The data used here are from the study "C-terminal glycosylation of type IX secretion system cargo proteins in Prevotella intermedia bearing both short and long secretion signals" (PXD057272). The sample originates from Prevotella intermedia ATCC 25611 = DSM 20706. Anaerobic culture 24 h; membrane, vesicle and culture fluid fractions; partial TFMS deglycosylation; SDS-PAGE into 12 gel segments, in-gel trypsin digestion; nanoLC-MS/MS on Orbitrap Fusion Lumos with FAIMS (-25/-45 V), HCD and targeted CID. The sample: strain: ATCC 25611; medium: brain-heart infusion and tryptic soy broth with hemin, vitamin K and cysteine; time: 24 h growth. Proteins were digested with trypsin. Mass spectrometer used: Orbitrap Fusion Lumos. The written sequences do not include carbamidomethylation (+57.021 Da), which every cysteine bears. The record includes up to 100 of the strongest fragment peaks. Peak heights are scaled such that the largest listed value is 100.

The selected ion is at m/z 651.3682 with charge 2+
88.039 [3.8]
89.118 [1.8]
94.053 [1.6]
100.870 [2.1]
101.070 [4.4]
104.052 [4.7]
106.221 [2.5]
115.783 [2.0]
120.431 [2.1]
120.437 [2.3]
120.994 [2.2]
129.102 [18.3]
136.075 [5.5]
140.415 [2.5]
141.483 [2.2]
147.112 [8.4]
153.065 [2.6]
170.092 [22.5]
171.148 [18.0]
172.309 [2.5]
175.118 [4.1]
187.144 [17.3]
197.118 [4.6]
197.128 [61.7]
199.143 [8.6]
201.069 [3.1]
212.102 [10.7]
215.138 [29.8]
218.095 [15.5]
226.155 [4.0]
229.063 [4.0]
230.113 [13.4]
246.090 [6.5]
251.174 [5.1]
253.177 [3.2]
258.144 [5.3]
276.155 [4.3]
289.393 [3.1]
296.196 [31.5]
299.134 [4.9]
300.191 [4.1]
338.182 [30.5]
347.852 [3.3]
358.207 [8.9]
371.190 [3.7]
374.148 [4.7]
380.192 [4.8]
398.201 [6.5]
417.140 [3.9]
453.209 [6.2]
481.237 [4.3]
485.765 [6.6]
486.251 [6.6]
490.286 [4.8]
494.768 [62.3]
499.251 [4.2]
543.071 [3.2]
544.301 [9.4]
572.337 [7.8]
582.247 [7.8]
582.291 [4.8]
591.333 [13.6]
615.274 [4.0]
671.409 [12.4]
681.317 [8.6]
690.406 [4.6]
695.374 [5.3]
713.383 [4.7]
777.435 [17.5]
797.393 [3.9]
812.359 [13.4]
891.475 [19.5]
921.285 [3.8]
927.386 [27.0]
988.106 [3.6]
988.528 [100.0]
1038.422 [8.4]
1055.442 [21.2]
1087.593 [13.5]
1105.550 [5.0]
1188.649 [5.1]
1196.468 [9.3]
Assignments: y1-H2O 129.102, y1 147.112, a2 187.144, b2-H2O 197.128, PN internal 212.102, b2 215.138, y2-H2O 258.144, y2 276.155, b3-H2O 296.196, PNS internal 299.134, VPNS internal 398.201, y9-H2O++ 485.765, y9-NH3++ 486.251, y4 490.286, y9++ 494.768, PNSVT internal 499.251, y10++ 544.301, y5 591.333, y6 690.406, y7 777.435, y8 891.475, y9 988.528, y10 1087.593, y11 1188.649
Best candidate: ITVPNSVTTIEK, 99%
Chemical formula: C57H100N14O20
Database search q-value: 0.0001
Observed mass: 1300.722 Da
Order taken from the database: T9-I10
Probably mixed in: NMQDMVEDYR (2+, m/z 650.77): y1 175.118, b2 246.090, y2 338.182, b3 374.148, y3 453.209, y4 582.247, y5 681.317, y6 812.359, y7 927.386, y8 1055.442